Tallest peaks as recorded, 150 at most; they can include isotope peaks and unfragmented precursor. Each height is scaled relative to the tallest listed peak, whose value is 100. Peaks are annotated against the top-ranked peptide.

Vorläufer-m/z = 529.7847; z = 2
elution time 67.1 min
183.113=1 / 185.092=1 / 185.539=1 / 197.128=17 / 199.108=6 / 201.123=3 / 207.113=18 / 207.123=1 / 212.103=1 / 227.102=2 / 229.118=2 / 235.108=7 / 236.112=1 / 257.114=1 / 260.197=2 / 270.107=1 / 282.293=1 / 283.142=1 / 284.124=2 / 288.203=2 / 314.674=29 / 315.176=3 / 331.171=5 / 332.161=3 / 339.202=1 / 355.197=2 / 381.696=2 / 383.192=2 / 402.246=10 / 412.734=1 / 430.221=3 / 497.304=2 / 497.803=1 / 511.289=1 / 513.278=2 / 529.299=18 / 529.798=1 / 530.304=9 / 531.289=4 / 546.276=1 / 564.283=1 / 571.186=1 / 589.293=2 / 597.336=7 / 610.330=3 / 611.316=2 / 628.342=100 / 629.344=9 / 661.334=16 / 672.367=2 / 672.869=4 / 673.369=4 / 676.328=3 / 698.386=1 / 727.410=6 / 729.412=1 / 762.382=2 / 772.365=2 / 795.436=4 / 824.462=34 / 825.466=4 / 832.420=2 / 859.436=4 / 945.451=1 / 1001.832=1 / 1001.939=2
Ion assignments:
mz,ion
402.246,y4+
628.342,y6+
314.674,y6++
727.410,y7+
824.462,y8+
412.734,y8++
235.108,b2+
332.161,b3+
513.278,y5-H2O+
610.330,y6-H2O+
611.316,y6-NH3+
207.113,a2+
197.128,internal PV
199.108,internal PE-CO
227.102,internal PE
284.124,internal PEG
383.192,internal VPEG
236.112,b2+ M+1
315.176,y6++ M+1
629.344,y6+ M+1
825.466,y8+ M+1
Best hit: YAPVPEGVAR [0.90]
Chemical formula: C48H75N13O14 | Monoisotopic mass: 1057.5556 Da | Share of listed intensity explained: 67% | Backbone bonds with an ion: 4 of 9 | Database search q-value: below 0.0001 | Neutral mass: 1057.555 Da
Apparently also in the isolation window: LSPTPEM(+15.99)IR (2+), giving b2+ 201.123, y2+ 288.203, y4+ 564.283, y5+ 661.334, y6+ 762.382, y7+ 859.436

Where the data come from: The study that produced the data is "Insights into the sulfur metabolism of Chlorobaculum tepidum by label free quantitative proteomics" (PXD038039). The sample was taken from Chlorobaculum tepidum TLS. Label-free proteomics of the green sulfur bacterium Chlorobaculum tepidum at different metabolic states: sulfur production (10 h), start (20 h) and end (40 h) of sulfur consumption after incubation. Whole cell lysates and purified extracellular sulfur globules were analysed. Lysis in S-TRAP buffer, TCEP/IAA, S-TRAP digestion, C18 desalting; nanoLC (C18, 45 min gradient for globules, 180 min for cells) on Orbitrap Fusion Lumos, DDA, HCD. Sample conditions: material: whole cell lysate; time: 40 hours post incubation. The sample was digested using trypsin. Fragmentation technique: HCD.